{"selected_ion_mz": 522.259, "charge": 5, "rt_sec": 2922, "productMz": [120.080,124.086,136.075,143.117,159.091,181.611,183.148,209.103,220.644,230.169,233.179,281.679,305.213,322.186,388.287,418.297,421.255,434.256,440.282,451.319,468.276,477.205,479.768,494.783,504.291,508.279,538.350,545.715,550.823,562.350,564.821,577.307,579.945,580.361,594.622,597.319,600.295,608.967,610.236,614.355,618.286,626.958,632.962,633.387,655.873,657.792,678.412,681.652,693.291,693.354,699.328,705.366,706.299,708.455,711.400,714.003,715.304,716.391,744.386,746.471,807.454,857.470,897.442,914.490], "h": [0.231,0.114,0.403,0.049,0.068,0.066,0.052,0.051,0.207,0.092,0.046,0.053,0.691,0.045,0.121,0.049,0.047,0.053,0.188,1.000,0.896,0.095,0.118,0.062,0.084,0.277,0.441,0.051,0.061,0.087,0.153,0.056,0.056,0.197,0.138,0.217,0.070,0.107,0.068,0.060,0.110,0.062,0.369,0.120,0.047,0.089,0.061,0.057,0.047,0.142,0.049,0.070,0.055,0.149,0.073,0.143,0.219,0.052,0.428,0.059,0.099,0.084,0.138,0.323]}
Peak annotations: y1 +K[TMTpro] at 451.32, y2 +E at 580.36, y3 +M at 711.40, y14^3+ at 681.65, y15^3+ +P at 714.00, b1 +[TMTpro]-Y at 468.28, b3 +PI at 678.41, b4 +E at 807.45, b8^2+ at 614.36, y2-H2O at 562.35, y2-H2O^2+ at 281.68, b9-H2O^2+ at 655.87, a1 at 440.28, int(HGII) at 421.26, Y immonium at 136.08, W immonium at 159.09, intact tag at 305.21
Match: [TMTpro]-YPIEHGIITNWDDMEK[TMTpro] with a calcium ion in place of two protons (+37.947 Da) (unlocalised)
Confidence: highly likely

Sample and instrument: The material is from Homo sapiens. Experimental condition: material: Merkel cell carcinoma cells. Enzyme used for proteolysis: trypsin. Spectra were recorded on Orbitrap Eclipse using HCD fragmentation.